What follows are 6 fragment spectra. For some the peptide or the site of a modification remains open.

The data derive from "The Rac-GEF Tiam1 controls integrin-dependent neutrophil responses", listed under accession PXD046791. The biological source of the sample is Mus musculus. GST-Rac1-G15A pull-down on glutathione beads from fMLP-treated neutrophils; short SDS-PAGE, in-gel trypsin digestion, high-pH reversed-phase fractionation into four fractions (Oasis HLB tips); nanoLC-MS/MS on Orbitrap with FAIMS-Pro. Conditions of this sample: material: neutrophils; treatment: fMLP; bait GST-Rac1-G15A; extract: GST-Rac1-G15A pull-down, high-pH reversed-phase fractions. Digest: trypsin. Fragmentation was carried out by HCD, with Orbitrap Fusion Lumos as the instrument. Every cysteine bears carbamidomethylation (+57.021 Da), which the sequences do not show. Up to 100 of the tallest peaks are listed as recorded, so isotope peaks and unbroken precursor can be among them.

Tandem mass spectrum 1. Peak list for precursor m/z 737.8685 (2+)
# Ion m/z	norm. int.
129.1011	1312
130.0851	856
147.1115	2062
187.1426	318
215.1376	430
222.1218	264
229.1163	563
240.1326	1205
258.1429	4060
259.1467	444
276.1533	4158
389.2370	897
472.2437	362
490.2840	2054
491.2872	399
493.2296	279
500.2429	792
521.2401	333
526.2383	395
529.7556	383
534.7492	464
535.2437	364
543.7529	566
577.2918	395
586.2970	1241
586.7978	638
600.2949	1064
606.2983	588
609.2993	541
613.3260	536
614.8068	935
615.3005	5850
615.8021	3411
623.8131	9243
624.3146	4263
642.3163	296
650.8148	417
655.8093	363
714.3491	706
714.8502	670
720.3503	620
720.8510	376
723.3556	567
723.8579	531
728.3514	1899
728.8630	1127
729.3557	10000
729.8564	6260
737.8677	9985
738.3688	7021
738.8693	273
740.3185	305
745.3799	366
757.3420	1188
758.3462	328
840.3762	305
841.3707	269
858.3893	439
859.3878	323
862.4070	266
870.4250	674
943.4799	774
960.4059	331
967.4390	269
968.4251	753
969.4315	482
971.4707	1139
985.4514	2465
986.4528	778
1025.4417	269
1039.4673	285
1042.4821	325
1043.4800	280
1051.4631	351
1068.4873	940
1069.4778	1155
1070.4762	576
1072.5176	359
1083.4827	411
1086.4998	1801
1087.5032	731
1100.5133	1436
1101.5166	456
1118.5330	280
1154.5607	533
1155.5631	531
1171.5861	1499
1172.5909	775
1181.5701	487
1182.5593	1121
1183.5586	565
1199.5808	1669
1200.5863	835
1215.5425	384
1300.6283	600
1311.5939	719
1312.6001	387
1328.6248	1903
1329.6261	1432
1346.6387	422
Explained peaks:
y1-18	129.1011
y1-17	130.0851
y1	147.1115
internal-EV	229.1163
b2-18	240.1326
b2	258.1429
b2+i	259.1467
y2	276.1533
b10^2	600.2949
y10^2	609.2993
b5	613.3260
b11-18^2	655.8093
parent-18^2	728.8630
parent-17^2	729.3557
parent-17^2+i	729.8564
parent^2	737.8677
parent^2+i	738.3688
parent^2+2i	738.8693
y7	862.4070
a8	943.4799
b8	971.4707
a9	1072.5176
b9-17	1083.4827
b9	1100.5133
b9+i	1101.5166
y9	1118.5330
a10	1171.5861
a10+i	1172.5909
b10-18	1181.5701
b10-17	1182.5593
b10-17+i	1183.5586
b10	1199.5808
b10+i	1200.5863
a11	1300.6283
b11-17	1311.5939
b11-17+i	1312.6001
b11	1328.6248
b11+i	1329.6261
y11	1346.6387
Top hit: KEVQQETQEVEK - 0.99
Error: -5.9 ppm
Bonds covered: 8 of 11
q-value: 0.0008
Measured neutral mass: 1473.722 Da
Residues the ladder does not order: E6-Q8

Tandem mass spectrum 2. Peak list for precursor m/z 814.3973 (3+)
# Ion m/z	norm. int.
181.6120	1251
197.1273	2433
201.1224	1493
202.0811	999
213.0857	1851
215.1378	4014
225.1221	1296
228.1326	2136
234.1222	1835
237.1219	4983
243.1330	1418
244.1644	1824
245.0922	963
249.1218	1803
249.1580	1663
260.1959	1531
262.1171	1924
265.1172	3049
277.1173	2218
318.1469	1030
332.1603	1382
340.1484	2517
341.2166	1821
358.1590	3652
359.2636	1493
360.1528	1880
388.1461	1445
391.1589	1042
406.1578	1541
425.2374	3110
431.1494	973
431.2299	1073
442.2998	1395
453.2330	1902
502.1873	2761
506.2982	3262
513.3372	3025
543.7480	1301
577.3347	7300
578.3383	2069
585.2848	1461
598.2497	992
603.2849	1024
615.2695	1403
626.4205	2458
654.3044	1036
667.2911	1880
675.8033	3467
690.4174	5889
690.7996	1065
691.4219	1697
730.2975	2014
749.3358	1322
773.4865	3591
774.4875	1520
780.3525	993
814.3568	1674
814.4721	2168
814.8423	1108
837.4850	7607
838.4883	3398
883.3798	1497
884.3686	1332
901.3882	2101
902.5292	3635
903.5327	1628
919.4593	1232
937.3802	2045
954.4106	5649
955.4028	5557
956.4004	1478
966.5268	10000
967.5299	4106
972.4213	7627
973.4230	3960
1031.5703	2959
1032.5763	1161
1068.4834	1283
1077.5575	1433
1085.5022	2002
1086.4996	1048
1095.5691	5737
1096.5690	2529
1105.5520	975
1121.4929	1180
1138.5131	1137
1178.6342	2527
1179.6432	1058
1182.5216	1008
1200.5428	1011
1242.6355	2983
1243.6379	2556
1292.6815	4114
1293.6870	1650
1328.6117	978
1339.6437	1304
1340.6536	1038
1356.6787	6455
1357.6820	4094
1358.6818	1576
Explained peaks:
internal-NS	202.0811
a2	215.1378
b2-18	225.1221
internal-IN	228.1326
internal-NF-28	234.1222
b2	243.1330
internal-FE-28	249.1218
y2	260.1959
internal-NF	262.1171
internal-FE	277.1173
internal-AM[+15.9949]V	318.1469
internal-LAM[+15.9949]	332.1603
b3-18	340.1484
b3	358.1590
y3	359.2636
internal-SDNA	388.1461
internal-NFE	391.1589
internal-FEE	406.1578
internal-NSDN	431.1494
internal-LAM[+15.9949]V	431.2299
y4-64	442.2998
b4-18	453.2330
y4	506.2982
y5-64	513.3372
y5	577.3347
y5+i	578.3383
b5	585.2848
y6-64	626.4205
b6-18	654.3044
y6	690.4174
y6+i	691.4219
y7-64	773.4865
y7-64+i	774.4875
y7	837.4850
y7+i	838.4883
b8-18	883.3798
b8	901.3882
y8-64	902.5292
y8-64+i	903.5327
b9-18	954.4106
y8	966.5268
y8+i	967.5299
b9	972.4213
b9+i	973.4230
y9-64	1031.5703
y9-64+i	1032.5763
b10-17	1068.4834
y9-18	1077.5575
b10	1085.5022
b10+i	1086.4996
y9	1095.5691
y9+i	1096.5690
y10-64	1178.6342
y10-64+i	1179.6432
b11-17	1182.5216
y10	1242.6355
y10+i	1243.6379
y11-64	1292.6815
y11-64+i	1293.6870
b12-18	1328.6117
y11-17	1339.6437
y11-17+i	1340.6536
y11	1356.6787
y11+i	1357.6820
y11+2i	1358.6818
Top hit: ELDINSDNAINFEEFLAM[+15.9949]VIK - 0.99
Error: -5.4 ppm
Bonds covered: 15 of 20
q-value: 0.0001
Measured neutral mass: 2440.170 Da
Residues the ladder does not order: E1-L2, I4-N5, S6-N8, I20-K21

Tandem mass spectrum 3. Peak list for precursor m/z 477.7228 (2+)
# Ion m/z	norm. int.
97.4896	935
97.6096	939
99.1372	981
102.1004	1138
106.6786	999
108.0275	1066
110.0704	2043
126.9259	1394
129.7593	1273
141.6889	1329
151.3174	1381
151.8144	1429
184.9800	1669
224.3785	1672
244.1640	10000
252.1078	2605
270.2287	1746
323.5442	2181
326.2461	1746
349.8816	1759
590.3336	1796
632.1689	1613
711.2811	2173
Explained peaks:
y2	244.1640
b6	711.2811
Top hit: QCNNPPPK - 0.60
Measured neutral mass: 953.431 Da

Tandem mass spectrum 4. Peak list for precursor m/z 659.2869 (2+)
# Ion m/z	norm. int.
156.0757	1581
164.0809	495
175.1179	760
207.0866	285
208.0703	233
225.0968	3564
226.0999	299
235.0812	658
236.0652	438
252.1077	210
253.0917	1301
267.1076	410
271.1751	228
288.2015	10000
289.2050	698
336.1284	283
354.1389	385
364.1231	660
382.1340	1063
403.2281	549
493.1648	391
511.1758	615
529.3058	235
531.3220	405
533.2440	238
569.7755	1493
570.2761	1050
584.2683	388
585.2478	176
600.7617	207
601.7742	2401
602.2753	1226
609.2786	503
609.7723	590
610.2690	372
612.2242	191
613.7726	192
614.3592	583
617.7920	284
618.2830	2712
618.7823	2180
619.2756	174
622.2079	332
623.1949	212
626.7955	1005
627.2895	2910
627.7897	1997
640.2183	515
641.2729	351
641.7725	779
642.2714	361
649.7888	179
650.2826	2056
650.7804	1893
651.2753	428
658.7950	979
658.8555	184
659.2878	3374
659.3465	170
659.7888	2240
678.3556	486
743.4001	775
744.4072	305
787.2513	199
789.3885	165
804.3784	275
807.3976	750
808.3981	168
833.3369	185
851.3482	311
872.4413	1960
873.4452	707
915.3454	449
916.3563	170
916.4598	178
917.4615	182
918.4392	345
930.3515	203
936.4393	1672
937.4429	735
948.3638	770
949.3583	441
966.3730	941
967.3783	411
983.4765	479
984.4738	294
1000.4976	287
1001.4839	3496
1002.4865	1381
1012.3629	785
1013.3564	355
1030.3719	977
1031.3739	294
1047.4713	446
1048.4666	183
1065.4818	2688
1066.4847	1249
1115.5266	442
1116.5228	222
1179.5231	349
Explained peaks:
y1	175.1179
y2-17	271.1751
y2	288.2015
y2+i	289.2050
y3	403.2281
y4	531.3220
internal-CCYK	612.2242
parent-18^2	650.2826
parent-18^2+i	650.7804
parent^2	659.2878
parent^2+i	659.7888
b6	787.2513
b7	915.3454
b7+i	916.3563
b8-18	1012.3629
b8	1030.3719
b8+i	1031.3739
Top hit: MTACCYKDLR - 0.98
Error: -6.3 ppm
Bonds covered: 4 of 9
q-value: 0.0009
Measured neutral mass: 1316.559 Da
Residues the ladder does not order: M1-Y6

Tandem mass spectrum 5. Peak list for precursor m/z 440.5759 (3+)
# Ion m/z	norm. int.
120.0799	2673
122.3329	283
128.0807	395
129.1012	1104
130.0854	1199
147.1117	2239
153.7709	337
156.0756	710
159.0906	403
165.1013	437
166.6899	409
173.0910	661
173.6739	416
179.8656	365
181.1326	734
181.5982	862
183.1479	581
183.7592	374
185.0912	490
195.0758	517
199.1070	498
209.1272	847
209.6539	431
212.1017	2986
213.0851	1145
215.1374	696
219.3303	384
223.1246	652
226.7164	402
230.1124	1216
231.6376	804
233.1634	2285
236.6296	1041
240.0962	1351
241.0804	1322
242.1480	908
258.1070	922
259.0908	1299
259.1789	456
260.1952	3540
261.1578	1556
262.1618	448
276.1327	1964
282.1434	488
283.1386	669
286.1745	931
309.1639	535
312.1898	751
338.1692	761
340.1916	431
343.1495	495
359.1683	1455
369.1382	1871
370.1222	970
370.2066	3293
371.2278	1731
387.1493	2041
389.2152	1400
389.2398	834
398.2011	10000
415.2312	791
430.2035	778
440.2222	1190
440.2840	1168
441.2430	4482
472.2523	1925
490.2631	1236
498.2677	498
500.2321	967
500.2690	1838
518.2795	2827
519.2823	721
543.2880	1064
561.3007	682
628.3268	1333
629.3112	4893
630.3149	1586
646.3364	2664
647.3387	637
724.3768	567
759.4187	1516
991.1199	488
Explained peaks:
imm F	120.0799
y1-18	129.1012
y1-17	130.0854
y1	147.1117
a2	233.1634
y2	260.1952
b2	261.1578
b2+i	262.1618
internal-TAL	286.1745
internal-QEE-18	369.1382
y3-18	371.2278
internal-QEE	387.1493
b3	389.2152
y3	389.2398
b4-18	472.2523
b4	490.2631
internal-LQEE	500.2321
y4-18	500.2690
y4	518.2795
y4+i	519.2823
b5-18	543.2880
b5	561.3007
y5-18	628.3268
y5-17	629.3112
y5-17+i	630.3149
y5	646.3364
y5+i	647.3387
y6	759.4187
Top hit: LFQTALQEEIK - 0.99
Error: -5.6 ppm
Bonds covered: 9 of 10
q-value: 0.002
Measured neutral mass: 1318.706 Da
Residues the ladder does not order: L1-F2

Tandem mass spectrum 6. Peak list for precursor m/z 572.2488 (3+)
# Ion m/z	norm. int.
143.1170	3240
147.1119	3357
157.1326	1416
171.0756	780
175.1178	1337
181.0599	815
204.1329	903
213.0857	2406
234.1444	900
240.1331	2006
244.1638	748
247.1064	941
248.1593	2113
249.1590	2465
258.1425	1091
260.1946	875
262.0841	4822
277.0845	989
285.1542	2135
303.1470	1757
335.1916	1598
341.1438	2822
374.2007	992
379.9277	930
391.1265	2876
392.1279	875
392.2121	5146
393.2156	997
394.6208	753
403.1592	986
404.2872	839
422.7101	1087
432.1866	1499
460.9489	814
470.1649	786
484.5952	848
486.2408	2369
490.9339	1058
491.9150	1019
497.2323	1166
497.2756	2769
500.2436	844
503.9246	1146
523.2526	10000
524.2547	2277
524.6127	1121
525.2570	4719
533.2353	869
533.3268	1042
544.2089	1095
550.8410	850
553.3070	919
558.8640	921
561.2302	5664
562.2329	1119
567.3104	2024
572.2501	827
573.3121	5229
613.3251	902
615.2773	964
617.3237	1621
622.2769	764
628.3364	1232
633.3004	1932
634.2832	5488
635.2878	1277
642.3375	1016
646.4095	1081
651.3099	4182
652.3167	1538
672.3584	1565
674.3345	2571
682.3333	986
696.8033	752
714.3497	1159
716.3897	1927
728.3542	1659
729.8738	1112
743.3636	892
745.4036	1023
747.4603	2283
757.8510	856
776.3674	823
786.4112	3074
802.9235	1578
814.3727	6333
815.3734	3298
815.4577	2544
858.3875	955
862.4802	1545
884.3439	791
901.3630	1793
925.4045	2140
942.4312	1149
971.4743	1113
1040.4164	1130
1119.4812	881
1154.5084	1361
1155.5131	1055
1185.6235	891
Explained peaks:
a2	143.1170
y1	147.1119
y2	248.1593
b3	285.1542
y3	335.1916
internal-PDQ	341.1438
y4-18	374.2007
internal-NM[+15.9949]E	391.1265
internal-NM[+15.9949]E+i	392.1279
y4	392.2121
y4+i	393.2156
b4	432.1866
b5-64	497.2323
y5	523.2526
y5+i	524.2547
a5	533.2353
b5-17	544.2089
b5	561.2302
b5+i	562.2329
parent^3	572.2501
y6-18	633.3004
y6-17	634.2832
y6-17+i	635.2878
y6	651.3099
y6+i	652.3167
y7	814.3727
y7+i	815.3734
b8-17	884.3439
b8	901.3630
y8-17	925.4045
y8	942.4312
y10	1154.5084
y10+i	1155.5131
Top hit: AVNM[+15.9949]EPDQYQMGSTK - 0.99
Error: -5.4 ppm
Bonds covered: 11 of 14
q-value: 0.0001
Measured neutral mass: 1713.725 Da
Residues the ladder does not order: A1-N3, P6-D7